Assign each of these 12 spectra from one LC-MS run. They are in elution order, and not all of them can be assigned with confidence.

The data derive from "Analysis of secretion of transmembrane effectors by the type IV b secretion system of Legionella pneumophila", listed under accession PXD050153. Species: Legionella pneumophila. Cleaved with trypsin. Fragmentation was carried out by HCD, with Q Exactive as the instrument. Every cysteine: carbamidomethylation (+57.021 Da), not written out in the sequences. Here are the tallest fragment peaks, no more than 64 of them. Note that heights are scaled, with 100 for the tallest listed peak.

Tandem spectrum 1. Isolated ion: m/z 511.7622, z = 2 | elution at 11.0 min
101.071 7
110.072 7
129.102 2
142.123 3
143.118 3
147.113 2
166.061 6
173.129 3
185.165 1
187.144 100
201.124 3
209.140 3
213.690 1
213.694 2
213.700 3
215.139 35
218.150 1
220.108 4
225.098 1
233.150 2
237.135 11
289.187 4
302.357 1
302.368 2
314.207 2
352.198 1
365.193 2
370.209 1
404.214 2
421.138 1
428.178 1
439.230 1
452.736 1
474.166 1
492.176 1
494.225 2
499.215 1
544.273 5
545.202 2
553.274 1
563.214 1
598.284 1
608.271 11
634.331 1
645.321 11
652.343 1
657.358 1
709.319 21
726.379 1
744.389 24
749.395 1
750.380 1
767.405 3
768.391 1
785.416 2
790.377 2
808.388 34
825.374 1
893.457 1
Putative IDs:
- TIVTGM[Oxidation]DAAK - confident, 99%
Residues the ladder does not order: T1-I2, G5-M6
Fragment assignments:
mz,ion
129.102,y(1)-H2O
147.113,y(1)
187.144,a(2)
201.124,y(2)-NH3
215.139,b(2)
218.150,y(2)
289.187,y(3)
314.207,b(3)
404.214,y(4)
421.138,TGM[Oxidation]D internal
544.273,y(6)-CH4SO
608.271,y(6)
645.321,y(7)-CH4SO
709.319,y(7)
744.389,y(8)-CH4SO
790.377,y(8)-H2O
808.388,y(8)

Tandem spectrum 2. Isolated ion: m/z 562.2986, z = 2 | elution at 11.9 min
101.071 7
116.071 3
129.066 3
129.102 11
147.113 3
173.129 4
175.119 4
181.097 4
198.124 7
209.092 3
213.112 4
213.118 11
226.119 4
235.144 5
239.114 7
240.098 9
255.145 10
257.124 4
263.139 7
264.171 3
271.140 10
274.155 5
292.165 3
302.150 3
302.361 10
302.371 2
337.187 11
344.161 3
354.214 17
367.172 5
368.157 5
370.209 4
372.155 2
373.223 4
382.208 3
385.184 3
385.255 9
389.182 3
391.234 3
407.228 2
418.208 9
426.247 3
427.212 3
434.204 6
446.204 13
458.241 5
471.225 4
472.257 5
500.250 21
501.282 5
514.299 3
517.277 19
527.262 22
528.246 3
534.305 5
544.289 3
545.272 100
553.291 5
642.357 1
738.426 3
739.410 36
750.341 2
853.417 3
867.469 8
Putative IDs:
- QQQPQQ[Deamidated]PLR - probable, 90%
- QQQPQ[Deamidated]QPLR - unlikely, 5%
Residues the ladder does not order: P7-L8
Fragment assignments, assuming the first:
mz,ion
101.071,a(1)
175.119,y(1)
239.114,b(2)-H2O
240.098,b(2)-NH3
257.124,b(2)
367.172,b(3)-H2O
368.157,b(3)-NH3
370.209,y(6)²⁺
385.184,b(3)
385.255,y(3)
514.299,y(4)
553.291,prec-H2O²⁺
642.357,y(5)
739.410,y(6)
867.469,y(7)

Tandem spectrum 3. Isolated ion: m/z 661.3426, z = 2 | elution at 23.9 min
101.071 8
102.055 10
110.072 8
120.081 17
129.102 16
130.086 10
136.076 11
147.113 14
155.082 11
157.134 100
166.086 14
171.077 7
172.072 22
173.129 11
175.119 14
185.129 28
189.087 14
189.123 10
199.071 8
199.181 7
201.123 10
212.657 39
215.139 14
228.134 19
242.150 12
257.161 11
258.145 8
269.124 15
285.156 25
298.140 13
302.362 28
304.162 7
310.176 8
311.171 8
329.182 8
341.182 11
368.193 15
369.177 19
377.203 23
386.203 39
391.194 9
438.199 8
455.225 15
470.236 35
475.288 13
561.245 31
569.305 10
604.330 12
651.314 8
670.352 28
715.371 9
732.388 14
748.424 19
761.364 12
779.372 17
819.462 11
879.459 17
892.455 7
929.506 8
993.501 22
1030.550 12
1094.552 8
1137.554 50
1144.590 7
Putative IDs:
- AIGSNFQESLQK - confident, 99%
Residues the ladder does not order: A1-I2, S9-Q11
Fragment assignments:
mz,ion
101.071,immonium Q
102.055,immonium E
120.081,immonium F
129.102,y(1)-H2O
130.086,y(1)-NH3
147.113,y(1)
157.134,a(2)
185.129,b(2)
242.150,b(3)
257.161,y(2)-H2O
258.145,y(2)-NH3
311.171,b(4)-H2O
329.182,b(4)
475.288,y(4)
604.330,y(5)
732.388,y(6)
879.459,y(7)
993.501,y(8)
1137.554,y(10)

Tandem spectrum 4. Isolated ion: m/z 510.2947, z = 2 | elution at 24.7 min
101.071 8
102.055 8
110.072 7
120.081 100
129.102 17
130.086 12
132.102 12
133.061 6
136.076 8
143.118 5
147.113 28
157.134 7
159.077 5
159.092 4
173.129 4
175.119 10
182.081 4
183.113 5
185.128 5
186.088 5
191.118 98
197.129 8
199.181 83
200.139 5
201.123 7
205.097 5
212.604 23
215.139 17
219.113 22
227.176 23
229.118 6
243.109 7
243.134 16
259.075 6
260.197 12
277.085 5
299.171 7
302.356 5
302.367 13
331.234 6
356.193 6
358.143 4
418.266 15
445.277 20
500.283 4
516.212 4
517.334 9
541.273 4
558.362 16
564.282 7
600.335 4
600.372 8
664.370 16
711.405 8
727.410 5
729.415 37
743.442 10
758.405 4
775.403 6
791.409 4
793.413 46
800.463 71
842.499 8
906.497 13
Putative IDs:
- AFGGQLGQIK picked at isotope +1 - probable, 90%
Residues the ladder does not order: A1-F2, G4-Q5, G7-Q8
Fragment assignments:
mz,ion
101.071,immonium Q
120.081,immonium F
129.102,y(1)-H2O
130.086,y(1)-NH3
147.113,y(1)
186.088,GQ internal
191.118,a(2)
205.097,FG internal
219.113,b(2)
243.109,GGQ internal
260.197,y(2)
299.171,GQL internal
356.193,GGQL internal
445.277,y(4)
558.362,y(5)
743.442,y(7)
800.463,y(8)

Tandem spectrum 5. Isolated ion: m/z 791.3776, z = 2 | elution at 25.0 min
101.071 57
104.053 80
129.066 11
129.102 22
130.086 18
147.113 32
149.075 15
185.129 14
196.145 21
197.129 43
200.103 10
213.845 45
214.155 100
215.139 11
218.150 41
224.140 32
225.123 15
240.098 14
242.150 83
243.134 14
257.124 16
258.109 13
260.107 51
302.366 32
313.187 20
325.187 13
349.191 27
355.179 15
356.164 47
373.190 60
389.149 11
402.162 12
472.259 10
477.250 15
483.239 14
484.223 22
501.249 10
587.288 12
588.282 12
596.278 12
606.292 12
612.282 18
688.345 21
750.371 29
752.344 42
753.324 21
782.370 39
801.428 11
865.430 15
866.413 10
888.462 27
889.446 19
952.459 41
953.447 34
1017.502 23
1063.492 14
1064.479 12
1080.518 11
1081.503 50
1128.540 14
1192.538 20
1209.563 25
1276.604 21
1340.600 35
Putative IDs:
- QLMQQSIM[Oxidation]Q[Deamidated]QMAK - probable, 85%
- QLMQQ[Deamidated]SIM[Oxidation]QQMAK - unlikely, 10%
Residues the ladder does not order: Q1-L2
Fragment assignments, assuming the first:
mz,ion
101.071,a(1)
104.053,immonium M
129.102,y(1)-H2O
130.086,y(1)-NH3
147.113,y(1)
214.155,a(2)
218.150,y(2)
224.140,b(2)-H2O
225.123,b(2)-NH3
242.150,b(2)
257.124,QQ internal
258.109,Q[Deamidated]Q internal
260.107,MQ internal
349.191,y(3)
355.179,b(3)-H2O
356.164,b(3)-NH3
373.190,b(3)
389.149,Q[Deamidated]QM internal
477.250,y(4)
483.239,b(4)-H2O
484.223,b(4)-NH3
501.249,b(4)
596.278,y(10)-H2O²⁺
606.292,y(5)
612.282,b(5)-NH3
753.324,y(6)
782.370,prec-H2O²⁺
866.413,y(7)
889.446,y(8)-CH4SO
953.447,y(8)
1017.502,y(9)-CH4SO
1063.492,y(9)-H2O
1064.479,y(9)-NH3
1081.503,y(9)
1192.538,y(10)-NH3
1209.563,y(10)
1276.604,y(11)-CH4SO
1340.600,y(11)

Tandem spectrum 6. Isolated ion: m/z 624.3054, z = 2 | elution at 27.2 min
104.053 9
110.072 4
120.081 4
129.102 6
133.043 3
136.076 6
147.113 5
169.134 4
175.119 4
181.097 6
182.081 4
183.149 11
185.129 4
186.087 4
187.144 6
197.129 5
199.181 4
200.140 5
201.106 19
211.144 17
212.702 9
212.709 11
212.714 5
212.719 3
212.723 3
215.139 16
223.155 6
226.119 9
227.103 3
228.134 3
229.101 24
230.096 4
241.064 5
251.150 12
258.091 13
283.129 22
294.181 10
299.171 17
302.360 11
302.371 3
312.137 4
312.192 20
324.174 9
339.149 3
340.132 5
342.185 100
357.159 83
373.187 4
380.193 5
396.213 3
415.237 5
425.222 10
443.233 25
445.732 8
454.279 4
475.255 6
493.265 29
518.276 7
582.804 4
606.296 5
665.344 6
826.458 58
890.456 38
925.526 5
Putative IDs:
- CPVPQFPVM[Oxidation]R picked at isotope +1 - probable, 90%
Residues the ladder does not order: C1-P2, P4-Q5, P7-M9
Fragment assignments:
mz,ion
104.053,immonium M
120.081,immonium F
133.043,a(1)
175.119,y(1)
230.096,a(2)
258.091,b(2)
294.181,PVP internal
339.149,b(3)-H2O
357.159,b(3)
373.187,PQF internal
445.732,y(7)²⁺
454.279,y(4)-CH4SO
518.276,y(4)
665.344,y(5)
826.458,y(7)-CH4SO
890.456,y(7)
925.526,y(8)-CH4SO

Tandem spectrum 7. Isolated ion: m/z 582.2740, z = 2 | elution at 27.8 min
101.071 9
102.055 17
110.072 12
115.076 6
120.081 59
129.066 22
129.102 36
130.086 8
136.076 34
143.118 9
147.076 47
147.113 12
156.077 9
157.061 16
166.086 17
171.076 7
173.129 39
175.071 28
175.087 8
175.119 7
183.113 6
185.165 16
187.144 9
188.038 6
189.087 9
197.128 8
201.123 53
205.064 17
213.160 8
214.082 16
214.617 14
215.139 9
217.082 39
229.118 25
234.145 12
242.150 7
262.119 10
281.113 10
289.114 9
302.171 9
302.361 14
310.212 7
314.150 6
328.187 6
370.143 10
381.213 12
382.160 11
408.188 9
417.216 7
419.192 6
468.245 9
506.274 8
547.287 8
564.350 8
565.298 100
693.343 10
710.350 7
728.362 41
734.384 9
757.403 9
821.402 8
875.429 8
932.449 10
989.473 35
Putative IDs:
- SSGGFYPSFSK - confident, 99%
Residues the ladder does not order: none
Fragment assignments:
mz,ion
120.081,immonium F
129.102,y(1)-H2O
130.086,y(1)-NH3
136.076,immonium Y
147.076,a(2)
147.113,y(1)
157.061,b(2)-H2O
175.071,b(2)
214.082,b(3)-H2O
234.145,y(2)
262.119,GGF internal
289.114,b(4)
381.213,y(3)
419.192,PSFS internal
468.245,y(4)
547.287,y(5)-H2O
565.298,y(5)
710.350,y(6)-H2O
728.362,y(6)
875.429,y(7)
932.449,y(8)
989.473,y(9)

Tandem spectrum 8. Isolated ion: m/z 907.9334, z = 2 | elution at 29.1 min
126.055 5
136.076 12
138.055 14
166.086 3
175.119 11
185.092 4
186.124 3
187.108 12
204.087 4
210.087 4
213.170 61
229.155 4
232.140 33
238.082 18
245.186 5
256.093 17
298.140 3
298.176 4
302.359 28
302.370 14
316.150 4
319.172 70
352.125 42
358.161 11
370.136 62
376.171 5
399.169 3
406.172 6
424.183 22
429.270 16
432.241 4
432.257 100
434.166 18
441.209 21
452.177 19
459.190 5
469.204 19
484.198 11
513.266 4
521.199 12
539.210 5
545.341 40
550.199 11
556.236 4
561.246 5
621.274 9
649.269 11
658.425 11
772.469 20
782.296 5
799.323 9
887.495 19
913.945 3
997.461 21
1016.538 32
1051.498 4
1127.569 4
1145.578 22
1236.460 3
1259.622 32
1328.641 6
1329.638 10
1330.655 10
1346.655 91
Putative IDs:
- N[Ammonia-loss]GTNVSNEEDNLILSGR - likely, 70%
- something else - unlikely, 30%
Fragment assignments:
mz,ion
175.119,y(1)
187.108,VS internal
232.140,y(2)
238.082,b(3)-H2O
256.093,b(3)
319.172,y(3)
352.125,b(4)-H2O
370.136,b(4)
432.257,y(4)
441.209,a(5)
452.177,b(5)-NH3
469.204,b(5)
539.210,b(6)-NH3
545.341,y(5)
556.236,b(6)
658.425,y(6)
772.469,y(7)
782.296,b(8)-NH3
799.323,b(8)
887.495,y(8)
1016.538,y(9)
1127.569,y(10)-H2O
1145.578,y(10)
1259.622,y(11)
1328.641,y(12)-H2O
1329.638,y(12)-NH3
1346.655,y(12)

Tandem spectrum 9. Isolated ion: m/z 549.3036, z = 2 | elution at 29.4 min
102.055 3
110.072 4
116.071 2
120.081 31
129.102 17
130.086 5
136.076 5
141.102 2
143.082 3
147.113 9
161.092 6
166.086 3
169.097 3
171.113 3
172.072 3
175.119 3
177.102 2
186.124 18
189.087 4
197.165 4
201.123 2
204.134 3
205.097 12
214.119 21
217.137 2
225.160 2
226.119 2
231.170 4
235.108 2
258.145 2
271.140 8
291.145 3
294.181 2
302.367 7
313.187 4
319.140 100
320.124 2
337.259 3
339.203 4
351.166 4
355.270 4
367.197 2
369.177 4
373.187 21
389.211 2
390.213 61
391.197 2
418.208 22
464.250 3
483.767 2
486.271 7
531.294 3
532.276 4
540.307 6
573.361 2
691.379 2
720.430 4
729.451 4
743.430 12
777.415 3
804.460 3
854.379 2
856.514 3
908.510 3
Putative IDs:
- TSSTFIDVVK picked at isotope +1 - possible, 55%
- something else - possible, 45%
Fragment assignments:
mz,ion
120.081,immonium F
129.102,y(1)-H2O
130.086,y(1)-NH3
147.113,y(1)
161.092,a(2)
189.087,b(2)
573.361,y(5)
720.430,y(6)
908.510,y(8)

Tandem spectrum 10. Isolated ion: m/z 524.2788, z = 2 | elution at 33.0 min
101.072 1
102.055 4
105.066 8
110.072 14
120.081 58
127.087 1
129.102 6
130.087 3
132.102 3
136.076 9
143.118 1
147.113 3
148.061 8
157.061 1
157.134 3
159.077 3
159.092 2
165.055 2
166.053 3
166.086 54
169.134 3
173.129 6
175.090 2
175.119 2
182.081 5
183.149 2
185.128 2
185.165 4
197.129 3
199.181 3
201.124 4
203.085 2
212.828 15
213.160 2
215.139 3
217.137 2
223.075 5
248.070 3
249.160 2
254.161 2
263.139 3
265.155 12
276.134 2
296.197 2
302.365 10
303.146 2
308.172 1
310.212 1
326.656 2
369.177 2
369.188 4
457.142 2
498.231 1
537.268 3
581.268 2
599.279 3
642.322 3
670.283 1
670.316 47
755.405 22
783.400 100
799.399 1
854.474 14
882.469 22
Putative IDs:
- RPDETALVF - confident, 99%
Residues the ladder does not order: R1-P2
Fragment assignments:
mz,ion
102.055,immonium E
120.081,immonium F
157.134,AL-CO internal
166.086,y(1)
185.128,AL internal
185.165,LV-CO internal
213.160,LV internal
254.161,b(2)
265.155,y(2)
326.656,b(6)-H2O²⁺
369.188,b(3)
498.231,b(4)
581.268,b(5)-H2O
599.279,b(5)
642.322,a(6)
670.316,b(6)
755.405,a(7)
783.400,b(7)
854.474,a(8)
882.469,b(8)

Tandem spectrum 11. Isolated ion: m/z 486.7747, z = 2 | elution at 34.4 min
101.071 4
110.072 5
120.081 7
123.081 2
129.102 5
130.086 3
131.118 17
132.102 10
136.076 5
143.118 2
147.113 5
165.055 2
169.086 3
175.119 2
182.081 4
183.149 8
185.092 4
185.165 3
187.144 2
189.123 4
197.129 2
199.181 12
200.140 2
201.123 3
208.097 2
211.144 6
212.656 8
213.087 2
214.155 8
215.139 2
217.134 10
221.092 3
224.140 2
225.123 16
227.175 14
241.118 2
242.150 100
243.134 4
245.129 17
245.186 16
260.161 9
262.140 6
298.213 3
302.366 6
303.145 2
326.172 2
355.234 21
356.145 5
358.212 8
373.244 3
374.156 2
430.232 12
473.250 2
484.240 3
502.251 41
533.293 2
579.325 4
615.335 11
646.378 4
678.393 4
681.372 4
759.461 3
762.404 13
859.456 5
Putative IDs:
- LPFIPE[Methyl]DK - probable, 85%
- something else - unlikely, 15%
Residues the ladder does not order: P5-E6
Fragment assignments:
mz,ion
120.081,immonium F
129.102,y(1)-H2O
130.086,y(1)-NH3
147.113,y(1)
183.149,a(2)
211.144,b(2)
262.140,y(2)
356.145,PE[Methyl]D internal
358.212,b(3)
430.232,y(7)²⁺
484.240,y(4)-H2O
502.251,y(4)
615.335,y(5)
762.404,y(6)
859.456,y(7)

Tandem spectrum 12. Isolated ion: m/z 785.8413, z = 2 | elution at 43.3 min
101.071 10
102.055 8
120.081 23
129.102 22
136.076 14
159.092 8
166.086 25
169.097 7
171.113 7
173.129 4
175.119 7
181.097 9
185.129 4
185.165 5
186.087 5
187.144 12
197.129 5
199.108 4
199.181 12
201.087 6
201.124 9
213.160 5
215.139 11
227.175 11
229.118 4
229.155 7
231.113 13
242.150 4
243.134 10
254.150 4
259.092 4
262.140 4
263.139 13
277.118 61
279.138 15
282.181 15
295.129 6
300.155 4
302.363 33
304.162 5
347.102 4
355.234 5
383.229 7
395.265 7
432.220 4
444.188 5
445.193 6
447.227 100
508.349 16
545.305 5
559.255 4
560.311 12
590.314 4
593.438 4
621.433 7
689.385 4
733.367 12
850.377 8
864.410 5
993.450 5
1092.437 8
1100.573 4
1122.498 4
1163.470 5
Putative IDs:
- ILQSMDECDAIEF - confident, 99%
Residues the ladder does not order: S4-D9
Fragment assignments:
mz,ion
101.071,immonium Q
102.055,immonium E
120.081,immonium F
166.086,y(1)
199.181,a(2)
227.175,b(2)
277.118,y(2)-H2O
295.129,y(2)
300.155,DAI internal
347.102,CDA internal
355.234,b(3)
1092.437,b(9)
1163.470,b(10)